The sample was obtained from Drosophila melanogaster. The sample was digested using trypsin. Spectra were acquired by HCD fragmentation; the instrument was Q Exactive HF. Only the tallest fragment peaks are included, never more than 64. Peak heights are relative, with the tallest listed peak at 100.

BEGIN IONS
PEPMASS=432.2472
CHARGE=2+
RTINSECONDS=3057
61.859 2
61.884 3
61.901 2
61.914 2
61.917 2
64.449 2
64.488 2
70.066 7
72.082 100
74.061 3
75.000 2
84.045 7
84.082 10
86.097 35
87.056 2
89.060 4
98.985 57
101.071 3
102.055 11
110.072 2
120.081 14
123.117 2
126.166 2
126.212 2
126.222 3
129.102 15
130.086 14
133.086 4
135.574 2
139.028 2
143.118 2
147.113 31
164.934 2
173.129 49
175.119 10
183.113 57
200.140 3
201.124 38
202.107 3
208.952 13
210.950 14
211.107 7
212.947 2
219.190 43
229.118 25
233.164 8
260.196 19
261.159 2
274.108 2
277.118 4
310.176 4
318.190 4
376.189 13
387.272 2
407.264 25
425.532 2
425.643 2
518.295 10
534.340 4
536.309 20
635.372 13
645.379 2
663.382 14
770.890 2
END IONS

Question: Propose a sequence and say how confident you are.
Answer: EVVEFLK
How sure: secure
Runners-up: none close

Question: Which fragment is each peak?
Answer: immonium V (72.082), immonium E-H2O (84.045), immonium K-NH3 (84.082), immonium L/I (86.097), a1 (102.055), immonium F (120.081), y1-H2O (129.102), y1-NH3 (130.086), y1 (147.113), a2 (201.124), b2-H2O (211.107), b2 (229.118), internal FL-CO (233.164), y2 (260.196), internal FL (261.159), internal EF (277.118), b3-H2O (310.176), y5^2+ (318.190), internal VEF (376.189), y3 (407.264), y4-H2O (518.295), y4 (536.309), y5 (635.372)